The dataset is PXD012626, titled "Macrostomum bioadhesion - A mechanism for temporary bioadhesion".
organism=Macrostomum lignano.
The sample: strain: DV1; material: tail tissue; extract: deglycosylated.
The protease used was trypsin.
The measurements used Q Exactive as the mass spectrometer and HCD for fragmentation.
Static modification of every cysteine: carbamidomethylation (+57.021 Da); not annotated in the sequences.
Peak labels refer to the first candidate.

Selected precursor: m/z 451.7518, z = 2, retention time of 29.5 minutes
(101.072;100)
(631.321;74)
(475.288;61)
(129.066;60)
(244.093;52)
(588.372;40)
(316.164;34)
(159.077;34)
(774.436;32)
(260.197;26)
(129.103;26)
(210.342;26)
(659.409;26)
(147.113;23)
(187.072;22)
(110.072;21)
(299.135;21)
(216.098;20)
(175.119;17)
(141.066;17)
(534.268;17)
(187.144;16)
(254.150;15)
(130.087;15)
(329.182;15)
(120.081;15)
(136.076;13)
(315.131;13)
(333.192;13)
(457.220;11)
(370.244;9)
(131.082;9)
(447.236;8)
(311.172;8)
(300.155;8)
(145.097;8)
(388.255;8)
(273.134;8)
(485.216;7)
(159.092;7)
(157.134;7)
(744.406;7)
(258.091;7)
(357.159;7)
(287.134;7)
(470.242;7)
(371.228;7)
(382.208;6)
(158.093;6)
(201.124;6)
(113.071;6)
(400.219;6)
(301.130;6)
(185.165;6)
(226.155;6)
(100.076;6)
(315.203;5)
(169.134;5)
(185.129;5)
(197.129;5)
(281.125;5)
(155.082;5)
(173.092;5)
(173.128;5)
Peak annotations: 147.11: y1, 260.20: y2, 388.26: y3, 475.29: y4, 588.37: y5, 659.41: y6, 774.44: y7, 129.07: b2, 244.09: b3, 315.13: b4, 129.10: y1-H2O, 130.09: y1-NH3, 370.24: y3-H2O, 371.23: y3-NH3, 101.07: a2, 216.10: a3, 287.13: a4, 157.13: int AL-CO, 159.08: int AD-CO, 173.13: int LS-CO, 185.13: int AL, 187.07: int AD, 201.12: int LS, 300.16: int DAL, 311.17: int LSQ-H2O, 329.18: int LSQ, 400.22: int ALSQ
Best match: GADALSQLK (near certain)
Elemental formula: C38H67N11O14
Theoretical neutral mass: 901.4869 Da
Error: +2.4 ppm
Bond coverage: 7 of 8
Residues whose order the peaks leave open: G1-A2